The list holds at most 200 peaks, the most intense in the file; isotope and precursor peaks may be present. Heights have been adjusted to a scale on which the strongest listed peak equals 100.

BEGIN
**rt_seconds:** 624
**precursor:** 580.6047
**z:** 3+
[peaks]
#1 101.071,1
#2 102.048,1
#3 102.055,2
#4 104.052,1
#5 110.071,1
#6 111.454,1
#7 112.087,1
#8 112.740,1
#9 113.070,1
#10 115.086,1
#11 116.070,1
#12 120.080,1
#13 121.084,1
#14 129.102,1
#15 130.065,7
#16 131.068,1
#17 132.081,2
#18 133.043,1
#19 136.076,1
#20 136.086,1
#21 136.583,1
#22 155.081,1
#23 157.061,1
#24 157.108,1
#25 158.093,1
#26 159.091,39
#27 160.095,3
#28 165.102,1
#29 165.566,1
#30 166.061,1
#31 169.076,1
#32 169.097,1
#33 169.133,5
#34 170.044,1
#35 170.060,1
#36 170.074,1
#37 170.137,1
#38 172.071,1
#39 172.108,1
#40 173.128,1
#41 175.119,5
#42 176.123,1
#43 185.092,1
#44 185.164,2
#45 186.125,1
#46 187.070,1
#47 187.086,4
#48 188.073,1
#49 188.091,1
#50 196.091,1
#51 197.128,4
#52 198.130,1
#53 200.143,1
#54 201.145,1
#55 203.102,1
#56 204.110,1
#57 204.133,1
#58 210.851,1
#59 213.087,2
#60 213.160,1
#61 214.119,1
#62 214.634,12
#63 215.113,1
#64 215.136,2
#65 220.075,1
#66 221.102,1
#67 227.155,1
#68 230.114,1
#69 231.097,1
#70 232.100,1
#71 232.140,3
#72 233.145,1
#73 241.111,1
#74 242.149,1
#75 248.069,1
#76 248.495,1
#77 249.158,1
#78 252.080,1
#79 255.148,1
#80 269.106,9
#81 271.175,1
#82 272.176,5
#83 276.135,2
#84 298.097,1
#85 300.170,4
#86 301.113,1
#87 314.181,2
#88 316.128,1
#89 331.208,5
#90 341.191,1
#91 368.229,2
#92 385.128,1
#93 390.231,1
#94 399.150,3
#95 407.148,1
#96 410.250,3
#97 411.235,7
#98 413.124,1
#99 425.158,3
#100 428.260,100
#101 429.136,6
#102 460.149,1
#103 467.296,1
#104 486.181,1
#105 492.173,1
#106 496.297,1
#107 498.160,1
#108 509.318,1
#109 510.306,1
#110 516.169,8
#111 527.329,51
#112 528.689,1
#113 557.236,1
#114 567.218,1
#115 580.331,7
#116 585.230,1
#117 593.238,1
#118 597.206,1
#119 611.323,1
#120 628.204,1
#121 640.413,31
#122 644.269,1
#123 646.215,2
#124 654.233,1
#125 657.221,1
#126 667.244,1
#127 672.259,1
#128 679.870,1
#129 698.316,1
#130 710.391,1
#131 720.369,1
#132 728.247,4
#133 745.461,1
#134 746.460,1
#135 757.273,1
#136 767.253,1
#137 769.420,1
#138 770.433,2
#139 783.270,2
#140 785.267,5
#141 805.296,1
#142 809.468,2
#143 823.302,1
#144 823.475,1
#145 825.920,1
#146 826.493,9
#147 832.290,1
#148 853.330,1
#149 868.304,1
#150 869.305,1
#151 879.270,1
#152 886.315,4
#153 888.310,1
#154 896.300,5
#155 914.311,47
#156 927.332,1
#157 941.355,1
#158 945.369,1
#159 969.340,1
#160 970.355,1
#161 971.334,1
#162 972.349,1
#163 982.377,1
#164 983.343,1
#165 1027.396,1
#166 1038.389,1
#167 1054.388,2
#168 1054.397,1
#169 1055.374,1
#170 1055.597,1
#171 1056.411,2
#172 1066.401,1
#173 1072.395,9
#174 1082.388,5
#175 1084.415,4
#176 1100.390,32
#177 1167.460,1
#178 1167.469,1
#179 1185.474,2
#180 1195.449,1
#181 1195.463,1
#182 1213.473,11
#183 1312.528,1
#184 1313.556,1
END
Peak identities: 175.119 is y1 +R; 232.140 is y2 +G; 331.208 is y3 +V; 428.260 is y4 +P; 214.634 is y4²⁺; 527.329 is y5 +V; 640.413 is y6 +L; 826.493 is y7 +W; 269.106 is b2 +MH; 429.136 is b3 +C[Carbamidomethyl]; 516.169 is b4 +S; 728.247 is b6 +PD; 785.267 is b7 +G; 914.311 is b8 +E; 1100.390 is b9 +W; 1213.473 is b10 +L; 157.108 is y1-H2O; 158.093 is y1-NH3; 215.113 is y2-NH3; 314.181 is y3-NH3; 410.250 is y4-H2O; 411.235 is y4-NH3; 510.306 is y5-NH3; 809.468 is y7-NH3; 498.160 is b4-H2O; 767.253 is b7-H2O; 896.300 is b8-H2O; 1082.388 is b9-H2O; 1195.463 is b10-H2O; 241.111 is a2; 757.273 is a7; 886.315 is a8; 1072.395 is a9; 1185.474 is a10; 169.133 is internal VP-CO; 185.092 is internal SP; 185.164 is internal LV-CO; 187.070 is internal GE; 197.128 is internal VP; 213.087 is internal PD; 213.160 is internal LV; 220.075 is internal C[Carbamidomethyl]S-CO; 248.069 is internal C[Carbamidomethyl]S; 272.176 is internal WL-CO; 298.097 is internal HC[Carbamidomethyl]; 300.170 is internal WL; 316.128 is internal EW; 385.128 is internal HC[Carbamidomethyl]S; 399.150 is internal PDGE; 460.149 is internal C[Carbamidomethyl]SPD; 585.230 is internal PDGEW; 698.316 is internal PDGEWL; 102.055 is Imm-E; 104.052 is Imm-M; 110.071 is Imm-H; 112.087 is Imm-R-NH3; 133.043 is Imm-C(cam); 159.091 is Imm-W; 160.095 is Imm-W M+1; 176.123 is y1 M+1; 188.073 is internal GE M+1; 198.130 is internal VP M+1; 215.136 is y4²⁺ M+1; 233.145 is y2 M+1
Putative IDs:
- MHC[Carbamidomethyl]SPDGEWLVPVGR [confident, 99%]
Precursor mass error: +0.2 ppm
Explained intensity: 83%
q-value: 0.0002
Order taken from the database: M1-H2, P5-D6

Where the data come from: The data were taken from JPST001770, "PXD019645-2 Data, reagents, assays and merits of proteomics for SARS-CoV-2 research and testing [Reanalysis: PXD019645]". Proteolysis: trypsin. Instrument: Orbitrap Fusion Lumos.